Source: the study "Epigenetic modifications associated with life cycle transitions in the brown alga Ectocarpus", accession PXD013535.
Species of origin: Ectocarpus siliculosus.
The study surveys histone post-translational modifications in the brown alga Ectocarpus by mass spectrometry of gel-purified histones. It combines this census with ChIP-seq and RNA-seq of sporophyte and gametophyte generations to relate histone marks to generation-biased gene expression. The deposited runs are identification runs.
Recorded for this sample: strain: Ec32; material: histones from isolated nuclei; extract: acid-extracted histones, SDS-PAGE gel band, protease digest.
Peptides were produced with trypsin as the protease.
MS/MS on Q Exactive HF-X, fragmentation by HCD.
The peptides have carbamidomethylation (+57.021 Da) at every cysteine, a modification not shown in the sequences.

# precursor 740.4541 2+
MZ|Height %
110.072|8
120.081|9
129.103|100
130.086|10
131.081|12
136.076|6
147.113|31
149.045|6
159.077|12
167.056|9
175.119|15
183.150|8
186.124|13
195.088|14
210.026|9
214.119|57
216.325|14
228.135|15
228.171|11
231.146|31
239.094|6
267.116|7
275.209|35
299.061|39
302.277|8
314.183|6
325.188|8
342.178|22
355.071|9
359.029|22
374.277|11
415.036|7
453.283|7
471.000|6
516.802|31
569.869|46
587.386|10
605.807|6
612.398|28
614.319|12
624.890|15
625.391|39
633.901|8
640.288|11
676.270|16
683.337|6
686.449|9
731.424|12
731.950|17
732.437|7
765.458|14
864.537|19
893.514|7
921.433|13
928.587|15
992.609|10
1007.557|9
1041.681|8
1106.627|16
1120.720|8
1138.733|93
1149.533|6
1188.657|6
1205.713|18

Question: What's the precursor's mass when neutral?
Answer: 1478.894 Da, which is the difference m/z − 1.00728 multiplied by 2.

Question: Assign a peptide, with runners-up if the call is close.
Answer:
1) GGVQPLNKVNVVKK - secure

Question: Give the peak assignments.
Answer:
129.103: y1-H2O
1138.733: y10
214.119: b3
569.869: y10^2+
625.391: y11-NH3^2+
275.209: y2
147.113: y1
342.178: b4
1205.713: b12
731.950: precursor-NH3^2+
1106.627: b11
228.135: int(VQ)
928.587: y8
186.124: a3
374.277: y3
228.171: int(KV)
587.386: y5
130.086: y1-NH3
686.449: y6
1007.557: b10
633.901: y11^2+
1041.681: y9
325.188: int(VQP)
893.514: b9
453.283: int(PLNK)
314.183: a4
1188.657: b12-NH3

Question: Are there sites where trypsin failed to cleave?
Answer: Cleavage was missed after K8 and K13, for a total of 2.

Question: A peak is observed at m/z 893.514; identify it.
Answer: At m/z 893.514: b9, corresponding to the first 9 residues (GGVQPLNKV), charge 1+.